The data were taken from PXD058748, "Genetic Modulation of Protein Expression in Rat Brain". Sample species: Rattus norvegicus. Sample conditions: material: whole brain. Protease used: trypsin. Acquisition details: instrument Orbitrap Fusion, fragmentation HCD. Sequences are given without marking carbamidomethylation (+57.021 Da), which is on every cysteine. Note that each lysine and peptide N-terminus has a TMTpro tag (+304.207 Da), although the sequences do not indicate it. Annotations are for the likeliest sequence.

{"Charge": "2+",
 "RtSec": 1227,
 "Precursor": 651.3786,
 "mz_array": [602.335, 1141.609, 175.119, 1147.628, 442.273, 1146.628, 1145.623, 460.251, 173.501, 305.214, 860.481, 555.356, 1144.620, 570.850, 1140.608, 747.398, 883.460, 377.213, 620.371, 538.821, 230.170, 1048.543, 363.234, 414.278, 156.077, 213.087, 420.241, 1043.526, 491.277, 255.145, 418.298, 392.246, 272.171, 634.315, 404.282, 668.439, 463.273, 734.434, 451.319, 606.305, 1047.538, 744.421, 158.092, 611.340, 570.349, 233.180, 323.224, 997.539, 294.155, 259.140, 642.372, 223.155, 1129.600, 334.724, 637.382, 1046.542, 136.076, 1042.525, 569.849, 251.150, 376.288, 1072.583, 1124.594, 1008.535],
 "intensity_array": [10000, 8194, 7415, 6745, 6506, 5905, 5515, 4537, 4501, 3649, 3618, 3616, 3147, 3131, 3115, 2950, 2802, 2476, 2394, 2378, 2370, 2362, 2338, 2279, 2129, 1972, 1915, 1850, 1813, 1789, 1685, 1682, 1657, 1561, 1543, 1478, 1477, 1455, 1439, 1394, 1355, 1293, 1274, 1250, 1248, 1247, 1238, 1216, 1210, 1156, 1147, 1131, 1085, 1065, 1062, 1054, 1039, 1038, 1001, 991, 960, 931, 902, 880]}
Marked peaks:
y1 +R	175.119
y3 +TT	377.213
y6 +GAE	634.315
y7 +I	747.398
y8 +I	860.481
b1 +H	442.273
b2 +I	555.356
b3 +I	668.439
b4^2+ +G	363.234
b6^2+ +AE	463.273
y1-NH3	158.092
y2-NH3	259.140
a1	414.278
p-H2O^2+	642.372
cleaved tag	305.214
Potential peptides:
1) HIIGAETTR, probability 0.99
Formula: C50[13C]7H97N15[15N]2O17 | Error: +0.2 ppm | Intensity explained: 28% | Cleavages seen: 6 of 8 | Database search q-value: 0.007 | Order not fixed by the main ion series: A5-E6